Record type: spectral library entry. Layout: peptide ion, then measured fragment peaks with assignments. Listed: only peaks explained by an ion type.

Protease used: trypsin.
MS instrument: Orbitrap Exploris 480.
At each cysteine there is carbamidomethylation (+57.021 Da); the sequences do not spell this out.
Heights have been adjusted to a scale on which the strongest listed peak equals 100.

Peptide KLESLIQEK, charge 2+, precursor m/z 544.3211
129.102	100	y1-H2O
130.086	17	y1-NH3
147.113	26	y1
258.144	9	y2-H2O
276.155	5	y2
312.154	4	LES-H2O internal
330.165	4	LES internal
371.227	4	b3
386.203	15	y3-H2O
387.185	11	y3-NH3
404.214	11	y3
443.250	8	LESL internal
517.299	13	y4
571.350	6	b5
630.379	4	y5
684.435	8	b6
717.413	25	y6
812.481	4	b7
828.442	6	y7-H2O
829.434	4	y7-NH3
846.457	58	y7
941.528	5	b8
959.541	49	y8
1087.634	90	precursor
Estimated confidence: 99%